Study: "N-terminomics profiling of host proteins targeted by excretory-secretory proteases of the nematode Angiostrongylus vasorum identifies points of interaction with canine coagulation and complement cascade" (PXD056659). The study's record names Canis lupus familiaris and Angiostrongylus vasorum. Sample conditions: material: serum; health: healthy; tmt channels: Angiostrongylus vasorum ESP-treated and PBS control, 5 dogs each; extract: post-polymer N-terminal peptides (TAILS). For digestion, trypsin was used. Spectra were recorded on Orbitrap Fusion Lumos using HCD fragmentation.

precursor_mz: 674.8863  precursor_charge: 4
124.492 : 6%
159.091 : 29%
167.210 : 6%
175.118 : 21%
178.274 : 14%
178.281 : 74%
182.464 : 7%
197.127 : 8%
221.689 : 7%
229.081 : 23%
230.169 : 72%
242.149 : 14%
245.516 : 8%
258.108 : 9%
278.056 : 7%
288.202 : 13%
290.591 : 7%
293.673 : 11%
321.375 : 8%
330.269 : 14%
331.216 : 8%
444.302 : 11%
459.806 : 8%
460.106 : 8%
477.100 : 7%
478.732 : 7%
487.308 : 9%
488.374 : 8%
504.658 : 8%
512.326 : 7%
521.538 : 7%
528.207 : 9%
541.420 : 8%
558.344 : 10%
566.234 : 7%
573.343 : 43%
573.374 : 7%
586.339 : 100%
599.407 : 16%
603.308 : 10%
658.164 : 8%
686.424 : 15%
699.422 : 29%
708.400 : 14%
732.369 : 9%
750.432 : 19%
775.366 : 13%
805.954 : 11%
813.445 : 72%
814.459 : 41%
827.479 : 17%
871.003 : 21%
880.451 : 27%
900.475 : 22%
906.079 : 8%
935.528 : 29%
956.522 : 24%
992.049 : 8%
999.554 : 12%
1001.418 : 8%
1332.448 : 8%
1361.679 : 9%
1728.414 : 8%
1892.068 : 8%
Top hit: (tmt)-QK(succ)LQELQEK(tmt)LSPLGEELR (prob. 0.90)
Molecular formula: C113[13C]8H204N28[15N]2O38; Calculated monoisotopic mass: 2695.5162 Da; Bond coverage: 11 of 17; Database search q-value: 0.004; From protein: Apolipoprotein A-I (APOA1, A0A8C0Q1U9); Position in protein: 155-172; Neutral mass: 2695.516 Da
Peak identities:
175.12 → y1
230.17 → cleaved tag
242.15 → LQ internal
258.11 → QE internal
288.20 → y2
293.67 → b2(2+)
487.31 → EK(tmt) internal
558.34 → a2
586.34 → b2
603.31 → y5
699.42 → b3
750.43 → y11(2+)
805.95 → y12-NH3(2+)
813.45 → y7
814.46 → y12(2+)
827.48 → b4
871.00 → y13(2+)
900.48 → y8
935.53 → y14(2+)
956.52 → b5
999.55 → y15(2+)